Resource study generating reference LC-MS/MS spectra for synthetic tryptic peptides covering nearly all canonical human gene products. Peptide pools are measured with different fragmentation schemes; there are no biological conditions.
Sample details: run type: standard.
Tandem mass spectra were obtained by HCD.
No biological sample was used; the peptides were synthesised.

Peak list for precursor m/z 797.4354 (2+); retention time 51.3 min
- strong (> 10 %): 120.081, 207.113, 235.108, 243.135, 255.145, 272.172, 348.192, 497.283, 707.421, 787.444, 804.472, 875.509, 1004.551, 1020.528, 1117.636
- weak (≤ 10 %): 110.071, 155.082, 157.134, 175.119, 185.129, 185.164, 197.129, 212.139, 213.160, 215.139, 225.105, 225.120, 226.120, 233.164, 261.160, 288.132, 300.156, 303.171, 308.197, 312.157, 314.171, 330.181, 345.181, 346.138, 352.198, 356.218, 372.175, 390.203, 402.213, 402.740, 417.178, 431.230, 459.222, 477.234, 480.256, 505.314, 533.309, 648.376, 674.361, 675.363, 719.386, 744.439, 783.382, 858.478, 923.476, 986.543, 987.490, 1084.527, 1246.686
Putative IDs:
1. SFLELEAPPLPQPR, almost certain
Elemental formula: C74H116N18O21; Precursor error: +0.0 ppm; Share of listed intensity explained: 76%; Bond coverage: 10 of 13
Assignments: 175.119 y1 +R, 272.172 y2 +P, 497.283 y4 +PQ, 707.421 y6 +PL, 804.472 y7 +P, 402.740 y7(2+), 875.509 y8 +A, 1004.551 y9 +E, 1117.636 y10 +L, 1246.686 y11 +E, 235.108 b2 +SF, 348.192 b3 +L, 477.234 b4 +E, 255.145 y2-17, 480.256 y4-17, 787.444 y7-17, 858.478 y8-17, 986.543 y9-18, 330.181 b3-18, 459.222 b4-18, 207.113 a2, 215.139 internal LE-28, 226.120 internal PQ, 233.164 internal FL-28, 243.135 internal LE, 261.160 internal FL, 308.197 internal PPL, 314.171 internal LEA, 356.218 internal LEL, 372.175 internal ELE, 390.203 internal FLE, 533.309 internal PPLPQ, 120.081 immonium F